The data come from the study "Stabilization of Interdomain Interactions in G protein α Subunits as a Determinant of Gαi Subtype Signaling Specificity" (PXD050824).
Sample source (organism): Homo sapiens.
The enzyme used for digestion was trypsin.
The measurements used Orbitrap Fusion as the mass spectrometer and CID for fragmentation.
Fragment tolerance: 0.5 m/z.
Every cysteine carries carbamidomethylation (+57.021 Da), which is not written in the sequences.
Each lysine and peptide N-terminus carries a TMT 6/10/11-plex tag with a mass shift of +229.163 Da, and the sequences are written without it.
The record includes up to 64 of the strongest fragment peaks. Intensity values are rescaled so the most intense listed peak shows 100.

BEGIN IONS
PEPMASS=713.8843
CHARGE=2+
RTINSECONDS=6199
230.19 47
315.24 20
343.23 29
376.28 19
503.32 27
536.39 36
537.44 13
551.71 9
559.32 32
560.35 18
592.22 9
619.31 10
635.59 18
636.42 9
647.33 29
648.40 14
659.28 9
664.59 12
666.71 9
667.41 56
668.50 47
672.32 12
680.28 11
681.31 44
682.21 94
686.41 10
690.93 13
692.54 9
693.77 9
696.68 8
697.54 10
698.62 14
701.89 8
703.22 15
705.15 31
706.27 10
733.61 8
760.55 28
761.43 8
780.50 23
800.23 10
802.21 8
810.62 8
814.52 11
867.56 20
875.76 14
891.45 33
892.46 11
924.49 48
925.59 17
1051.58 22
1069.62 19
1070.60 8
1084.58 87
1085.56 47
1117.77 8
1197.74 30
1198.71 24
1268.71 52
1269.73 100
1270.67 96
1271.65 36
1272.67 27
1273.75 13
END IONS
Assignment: LCGSIMCK 99%
Elemental formula: C54[13C]8H109N13[15N]2O16S3 | Monoisotopic mass: 1425.7548 Da | Error: -0.5 ppm | Share of listed intensity explained: 40% | Backbone bonds with an ion: 7 of 7 | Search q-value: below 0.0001 | Observed mass: 1425.754 Da
Fragment ions:
a1: 315.24
b1: 343.23
y1: 376.28
b2: 503.32
y2: 536.39
y2 13C: 537.44
b3: 560.35
b4: 647.33
b4 13C: 648.40
y3: 667.41
p-H2O++: 705.15
b5: 760.55
b5 13C: 761.43
y4: 780.50
y5: 867.56
b6: 891.45
b6 13C: 892.46
y6: 924.49
y6 13C: 925.59
b7: 1051.58
y7: 1084.58
y7 13C: 1085.56